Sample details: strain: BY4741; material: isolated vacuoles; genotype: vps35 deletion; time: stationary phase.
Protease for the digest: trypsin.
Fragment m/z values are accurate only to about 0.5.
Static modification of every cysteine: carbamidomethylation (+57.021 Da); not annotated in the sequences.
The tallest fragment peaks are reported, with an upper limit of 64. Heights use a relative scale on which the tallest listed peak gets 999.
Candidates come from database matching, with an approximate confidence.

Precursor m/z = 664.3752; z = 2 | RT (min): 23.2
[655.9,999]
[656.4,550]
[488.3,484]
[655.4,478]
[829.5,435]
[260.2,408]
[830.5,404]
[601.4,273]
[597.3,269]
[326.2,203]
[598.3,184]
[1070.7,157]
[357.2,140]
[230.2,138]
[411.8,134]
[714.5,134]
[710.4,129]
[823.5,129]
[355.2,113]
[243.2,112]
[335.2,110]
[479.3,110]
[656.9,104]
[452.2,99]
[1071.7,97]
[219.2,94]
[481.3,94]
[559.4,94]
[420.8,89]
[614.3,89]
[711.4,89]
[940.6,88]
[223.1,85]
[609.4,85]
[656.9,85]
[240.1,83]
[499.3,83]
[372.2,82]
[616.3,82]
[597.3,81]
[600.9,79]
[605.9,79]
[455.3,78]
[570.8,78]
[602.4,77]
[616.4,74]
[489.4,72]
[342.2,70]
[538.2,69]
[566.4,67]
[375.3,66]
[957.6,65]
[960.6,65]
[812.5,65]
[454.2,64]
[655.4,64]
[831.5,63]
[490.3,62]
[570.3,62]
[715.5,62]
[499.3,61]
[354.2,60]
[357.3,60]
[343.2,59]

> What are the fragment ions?
| m/z | ion |
|---|---|
| 230.2 | a2 |
| 240.1 | b2-H2O |
| 243.2 | y2-NH3 |
| 260.2 | y2 |
| 354.2 | b3-NH3 |
| 357.2 | y3-H2O |
| 375.3 | y3 |
| 479.3 | y8++ |
| 481.3 | b4-H2O |
| 488.3 | y4 |
| 489.4 | y4 M+1 |
| 499.3 | b4 |
| 597.3 | b5-NH3 |
| 601.4 | y5 |
| 602.4 | y5 M+1 |
| 614.3 | b5 |
| 655.4 | parent-H2O++ |
| 710.4 | b6-NH3 |
| 714.5 | y6 |
| 715.5 | y6 M+1 |
| 823.5 | b7-NH3 |
| 829.5 | y7 |
| 940.6 | y8-NH3 |
| 957.6 | y8 |
| 1070.7 | y9 |
| 1071.7 | y9 M+1 |

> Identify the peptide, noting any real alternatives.
QELQDLILDLK
Confidence: very high, 99%